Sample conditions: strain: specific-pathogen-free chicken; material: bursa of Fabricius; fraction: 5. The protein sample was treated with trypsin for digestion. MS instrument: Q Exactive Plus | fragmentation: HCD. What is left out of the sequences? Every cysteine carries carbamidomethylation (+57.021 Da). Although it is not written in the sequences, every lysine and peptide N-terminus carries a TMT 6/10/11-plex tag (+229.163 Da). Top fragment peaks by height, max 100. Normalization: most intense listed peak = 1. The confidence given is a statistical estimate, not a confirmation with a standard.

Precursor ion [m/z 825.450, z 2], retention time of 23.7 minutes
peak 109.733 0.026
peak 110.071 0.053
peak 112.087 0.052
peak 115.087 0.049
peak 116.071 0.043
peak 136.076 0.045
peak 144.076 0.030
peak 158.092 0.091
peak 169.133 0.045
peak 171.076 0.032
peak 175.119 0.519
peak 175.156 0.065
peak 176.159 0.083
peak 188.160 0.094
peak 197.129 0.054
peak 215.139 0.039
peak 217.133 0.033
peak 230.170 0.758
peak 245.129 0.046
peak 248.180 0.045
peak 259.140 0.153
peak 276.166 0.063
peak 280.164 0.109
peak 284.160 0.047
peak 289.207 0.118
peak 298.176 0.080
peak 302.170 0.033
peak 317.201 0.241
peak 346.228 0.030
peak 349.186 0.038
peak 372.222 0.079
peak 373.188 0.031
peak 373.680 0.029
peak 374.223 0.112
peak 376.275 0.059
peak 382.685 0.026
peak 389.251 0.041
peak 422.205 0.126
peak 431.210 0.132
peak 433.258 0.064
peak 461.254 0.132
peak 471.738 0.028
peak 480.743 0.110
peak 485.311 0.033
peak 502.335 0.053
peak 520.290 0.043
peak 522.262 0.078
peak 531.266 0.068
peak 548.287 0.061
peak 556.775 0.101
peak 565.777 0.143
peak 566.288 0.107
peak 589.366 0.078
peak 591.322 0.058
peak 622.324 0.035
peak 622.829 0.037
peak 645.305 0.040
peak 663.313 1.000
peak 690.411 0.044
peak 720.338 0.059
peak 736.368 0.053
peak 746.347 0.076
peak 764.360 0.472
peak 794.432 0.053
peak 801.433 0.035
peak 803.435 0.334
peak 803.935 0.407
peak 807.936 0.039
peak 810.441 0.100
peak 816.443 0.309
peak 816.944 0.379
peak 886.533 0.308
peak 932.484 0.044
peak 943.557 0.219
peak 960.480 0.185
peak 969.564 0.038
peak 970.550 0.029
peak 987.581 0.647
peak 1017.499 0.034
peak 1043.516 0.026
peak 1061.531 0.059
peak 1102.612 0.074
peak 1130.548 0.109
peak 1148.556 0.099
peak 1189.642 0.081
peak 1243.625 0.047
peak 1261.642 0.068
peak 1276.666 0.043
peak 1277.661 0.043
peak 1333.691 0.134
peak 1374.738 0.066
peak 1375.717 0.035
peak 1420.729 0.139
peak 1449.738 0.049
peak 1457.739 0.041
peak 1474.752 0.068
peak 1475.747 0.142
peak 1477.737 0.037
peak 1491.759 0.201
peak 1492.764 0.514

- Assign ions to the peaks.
  imm. R-NH3 = 112.087, y1-NH3 = 158.092, internal PV-CO = 169.133, y1 = 175.119, internal PV = 197.129, internal LT = 215.139, intact tag = 230.170, y2-NH3 = 259.140, y2 = 276.166, internal TPV-H2O = 280.164, internal TSL-H2O = 284.160, a1 = 289.207, internal TPV = 298.176, internal TSL = 302.170, b1 = 317.201, a2 = 346.228, y3-NH3 = 372.222, b2 = 374.223, y3 = 389.251, a3 = 433.258, b3 = 461.254, y4-NH3 = 485.311, y4 = 502.335, a4 = 520.290, b4 = 548.287, y5 = 589.366, b5-H2O = 645.305, b5 = 663.313, y6 = 690.411, a6 = 736.368, b6-H2O = 746.347, b6 = 764.360, p-H2O(2+) = 816.443, p-H2O(2+)+i = 816.944, y8 = 886.533, a8 = 932.484, b8 = 960.480, y9-H2O = 969.564, y9-NH3 = 970.550, y9 = 987.581, b9-H2O = 1043.516, b9 = 1061.531, y10 = 1102.612, b10-H2O = 1130.548, b10 = 1148.556, y11 = 1189.642, b11-H2O = 1243.625, b11 = 1261.642, y12 = 1276.666, y12+i = 1277.661, y13 = 1333.691, b12 = 1374.738

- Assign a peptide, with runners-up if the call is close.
  SGSSDTPVTSLLTR, 99%